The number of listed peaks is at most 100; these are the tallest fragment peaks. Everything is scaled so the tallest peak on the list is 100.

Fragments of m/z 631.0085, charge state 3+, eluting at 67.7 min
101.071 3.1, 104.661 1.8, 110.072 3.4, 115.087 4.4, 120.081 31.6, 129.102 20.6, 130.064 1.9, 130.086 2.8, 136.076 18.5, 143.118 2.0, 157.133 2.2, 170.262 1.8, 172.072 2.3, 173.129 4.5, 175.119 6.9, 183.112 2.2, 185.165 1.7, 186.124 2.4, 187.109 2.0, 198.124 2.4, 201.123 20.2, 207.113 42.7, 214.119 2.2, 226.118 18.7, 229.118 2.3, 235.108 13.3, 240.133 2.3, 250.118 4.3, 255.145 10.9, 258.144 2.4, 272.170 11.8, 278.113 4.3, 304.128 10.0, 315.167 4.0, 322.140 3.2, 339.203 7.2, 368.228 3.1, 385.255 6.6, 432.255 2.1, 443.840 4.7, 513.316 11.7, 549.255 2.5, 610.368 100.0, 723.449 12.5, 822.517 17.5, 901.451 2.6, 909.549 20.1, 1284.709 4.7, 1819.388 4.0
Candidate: SFSINYGNVSVLPQLPR (confidence 0.99)
Modified residues: none | Calculated mass: 1889.9999 Da | Error: +2.0 ppm | Share of listed intensity explained: 85% | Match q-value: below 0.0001 | Precursor neutral mass: 1890.004 Da | Order not fixed by the main ion series: S1-F2, I4-V9
Matched peaks:
175.12,y1
272.17,y2
385.26,y3
513.32,y4
610.37,y5
723.45,y6
822.52,y7
909.55,y8
235.11,b2
322.14,b3
255.15,y2-NH3
368.23,y3-NH3
304.13,b3-H2O
207.11,a2
172.07,internal-GN
173.13,internal-SI-CO
183.11,internal-SI-H2O
186.12,internal-NV-CO
187.11,internal-VS
198.12,internal-PQ-CO
201.12,internal-SI
214.12,internal-NV
226.12,internal-PQ
250.12,internal-NY-CO
278.11,internal-NY
315.17,internal-SIN
339.20,internal-LPQ
101.07,immonium Q
120.08,immonium F
136.08,immonium Y

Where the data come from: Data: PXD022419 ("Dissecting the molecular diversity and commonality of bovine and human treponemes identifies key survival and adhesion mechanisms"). Experimental condition: material: cell pellet. Proteolytic enzyme: trypsin. MS/MS acquired on Q Exactive.